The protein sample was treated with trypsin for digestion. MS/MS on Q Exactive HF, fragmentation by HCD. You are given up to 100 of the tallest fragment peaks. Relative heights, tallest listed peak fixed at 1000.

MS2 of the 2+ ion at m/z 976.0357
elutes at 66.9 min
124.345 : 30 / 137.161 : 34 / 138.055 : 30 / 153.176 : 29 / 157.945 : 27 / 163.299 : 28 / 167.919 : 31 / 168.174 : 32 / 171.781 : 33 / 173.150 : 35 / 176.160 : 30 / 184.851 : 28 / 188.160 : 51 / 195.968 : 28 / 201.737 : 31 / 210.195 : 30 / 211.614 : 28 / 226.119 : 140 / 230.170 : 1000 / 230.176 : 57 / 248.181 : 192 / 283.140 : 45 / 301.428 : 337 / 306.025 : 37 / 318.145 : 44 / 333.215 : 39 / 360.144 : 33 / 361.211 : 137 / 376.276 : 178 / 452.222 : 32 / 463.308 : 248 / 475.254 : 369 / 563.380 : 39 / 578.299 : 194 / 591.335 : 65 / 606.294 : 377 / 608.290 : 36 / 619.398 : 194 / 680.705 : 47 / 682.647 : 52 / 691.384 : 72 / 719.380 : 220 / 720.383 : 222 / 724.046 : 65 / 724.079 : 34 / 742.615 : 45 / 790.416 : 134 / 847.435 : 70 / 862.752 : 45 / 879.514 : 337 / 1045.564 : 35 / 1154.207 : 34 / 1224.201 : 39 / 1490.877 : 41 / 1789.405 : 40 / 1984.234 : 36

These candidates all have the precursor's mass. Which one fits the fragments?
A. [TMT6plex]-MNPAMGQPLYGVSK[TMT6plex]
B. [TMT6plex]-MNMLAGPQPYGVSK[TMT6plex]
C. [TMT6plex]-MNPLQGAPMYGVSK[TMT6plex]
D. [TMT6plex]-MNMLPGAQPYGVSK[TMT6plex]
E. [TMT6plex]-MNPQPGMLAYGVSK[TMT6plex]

B. How many b and y ions match? 5 for A, 10 for B, 5 for C, 8 for D and 5 for E.

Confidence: high, 99%
Ion assignments:
mz,ion
376.276,y(1)
463.308,y(2)
619.398,y(4)
879.514,y(6)
361.211,b(1)
475.254,b(2)
606.294,b(3)
719.380,b(4)
790.416,b(5)
847.435,b(6)
333.215,a(1)
578.299,a(3)
691.384,a(4)
226.119,int(PQ)
283.140,int(GPQ)
318.145,int(PYG)
230.170,intact tag